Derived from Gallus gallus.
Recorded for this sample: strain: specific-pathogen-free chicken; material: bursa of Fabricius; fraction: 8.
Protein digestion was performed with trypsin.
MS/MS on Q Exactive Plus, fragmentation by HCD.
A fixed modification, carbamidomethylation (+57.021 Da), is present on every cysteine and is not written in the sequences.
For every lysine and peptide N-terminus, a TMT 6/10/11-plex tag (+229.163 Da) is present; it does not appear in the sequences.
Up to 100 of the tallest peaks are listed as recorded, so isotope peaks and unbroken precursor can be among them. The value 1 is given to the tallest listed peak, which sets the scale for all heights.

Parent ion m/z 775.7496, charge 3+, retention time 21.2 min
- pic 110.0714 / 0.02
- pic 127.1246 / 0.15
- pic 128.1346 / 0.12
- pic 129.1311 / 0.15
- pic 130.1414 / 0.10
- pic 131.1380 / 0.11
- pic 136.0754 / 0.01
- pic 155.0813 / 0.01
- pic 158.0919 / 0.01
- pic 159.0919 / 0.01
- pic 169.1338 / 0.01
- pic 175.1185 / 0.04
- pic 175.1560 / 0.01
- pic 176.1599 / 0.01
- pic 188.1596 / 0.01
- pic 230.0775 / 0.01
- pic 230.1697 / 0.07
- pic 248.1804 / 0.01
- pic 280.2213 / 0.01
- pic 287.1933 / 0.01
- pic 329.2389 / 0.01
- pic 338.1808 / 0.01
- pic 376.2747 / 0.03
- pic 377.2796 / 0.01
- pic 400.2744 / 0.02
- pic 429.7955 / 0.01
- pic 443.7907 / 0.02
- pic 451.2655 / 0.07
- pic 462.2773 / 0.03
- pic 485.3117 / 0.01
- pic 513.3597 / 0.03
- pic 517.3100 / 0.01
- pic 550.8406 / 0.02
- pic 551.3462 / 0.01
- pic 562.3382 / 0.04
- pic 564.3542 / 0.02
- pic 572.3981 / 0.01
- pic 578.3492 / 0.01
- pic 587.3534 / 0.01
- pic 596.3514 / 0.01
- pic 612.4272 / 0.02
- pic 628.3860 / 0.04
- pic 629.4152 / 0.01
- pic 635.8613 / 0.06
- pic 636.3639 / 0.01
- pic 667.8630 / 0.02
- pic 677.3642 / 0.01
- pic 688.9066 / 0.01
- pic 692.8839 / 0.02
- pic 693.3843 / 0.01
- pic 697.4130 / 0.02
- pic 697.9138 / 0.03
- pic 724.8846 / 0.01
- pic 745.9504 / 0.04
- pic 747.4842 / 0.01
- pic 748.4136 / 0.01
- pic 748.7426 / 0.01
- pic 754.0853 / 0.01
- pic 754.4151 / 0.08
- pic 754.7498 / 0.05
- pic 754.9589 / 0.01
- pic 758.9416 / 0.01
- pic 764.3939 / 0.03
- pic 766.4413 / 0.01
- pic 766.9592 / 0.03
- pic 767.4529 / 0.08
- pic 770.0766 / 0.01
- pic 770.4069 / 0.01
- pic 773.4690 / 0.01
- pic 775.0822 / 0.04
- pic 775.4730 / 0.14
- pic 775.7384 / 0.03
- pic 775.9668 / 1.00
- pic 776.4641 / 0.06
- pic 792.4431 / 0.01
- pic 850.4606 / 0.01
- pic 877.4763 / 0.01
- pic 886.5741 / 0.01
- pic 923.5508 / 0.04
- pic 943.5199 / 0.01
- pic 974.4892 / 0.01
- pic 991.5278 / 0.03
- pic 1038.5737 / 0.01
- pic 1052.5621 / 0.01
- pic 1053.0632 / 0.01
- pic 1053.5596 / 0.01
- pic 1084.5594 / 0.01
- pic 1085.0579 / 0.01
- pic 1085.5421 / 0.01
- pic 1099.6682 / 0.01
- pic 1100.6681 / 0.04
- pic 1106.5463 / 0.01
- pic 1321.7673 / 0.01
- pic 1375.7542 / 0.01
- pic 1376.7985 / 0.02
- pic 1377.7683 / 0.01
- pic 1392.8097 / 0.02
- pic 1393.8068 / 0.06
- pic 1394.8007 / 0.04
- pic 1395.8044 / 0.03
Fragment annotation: 127.1246 = reporter ion, 128.1346 = reporter ion, 129.1311 = reporter ion, 130.1414 = reporter ion, 131.1380 = reporter ion, 159.0919 = imm W, 230.1697 = whole tag, 376.2747 = y1, 377.2796 = y1 M+1, 443.7907 = b4++, 517.3100 = b5++, 562.3382 = y3, 667.8630 = b7++, 677.3642 = y4, 724.8846 = b8++, 754.4151 = parent-CH4SO+++, 754.7498 = parent-CH4SO+++ M+1, 764.3939 = y5, 770.0766 = parent-NH3+++, 770.4069 = parent-NH3+++ M+1, 877.4763 = y6, 886.5741 = b4, 974.4892 = y7-NH3, 991.5278 = y7, 1106.5463 = y8
Top hit: KLGEM[Oxidation]WN[Deamidated]NLSDGEK
Certainty: 98%
Modifications: oxidation on M5 and deamidation on N7
Chemical formula: C93[13C]12H168N21[15N]3O32S
Monoisotopic mass: 2324.2291 Da
Error: -0.9 ppm
Share of listed intensity explained: 30%
Bond coverage: 9 of 13
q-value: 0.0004
Protein match: High mobility group protein B3 (HMGB3, P40618)
Protein's organism: Gallus gallus
Neutral mass: 2324.227 Da
Residues the ladder does not order: K1-E4, G12-E13